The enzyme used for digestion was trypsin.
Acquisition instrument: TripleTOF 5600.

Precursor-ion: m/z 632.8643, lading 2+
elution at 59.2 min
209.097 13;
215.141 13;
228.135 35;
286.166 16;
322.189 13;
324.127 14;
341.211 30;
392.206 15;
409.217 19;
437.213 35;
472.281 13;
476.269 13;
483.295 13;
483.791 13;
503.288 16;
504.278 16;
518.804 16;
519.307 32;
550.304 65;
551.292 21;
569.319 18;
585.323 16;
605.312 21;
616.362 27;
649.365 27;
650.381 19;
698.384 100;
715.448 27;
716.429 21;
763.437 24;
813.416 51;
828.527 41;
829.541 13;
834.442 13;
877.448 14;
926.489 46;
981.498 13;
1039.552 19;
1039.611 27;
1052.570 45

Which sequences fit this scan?
LDAHLVLDQLK
ID confidence: secure

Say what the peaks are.
- internal-AHL, 322.189
- b4, 437.213
- y8++, 483.295
- y4, 503.288
- y9++, 518.804
- b5, 550.304
- b10-NH3++, 551.292
- y5, 616.362
- b6, 649.365
- y6, 715.448
- y7, 828.527

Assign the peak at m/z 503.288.
The ion observed at m/z 503.288 is y4. It represents the last 4 residues (DQLK), charge 1+.

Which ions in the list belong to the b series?
b4, b5 and b6.

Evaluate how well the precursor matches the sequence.
The m/z calculates to 632.8666, so the error is -3.7 ppm.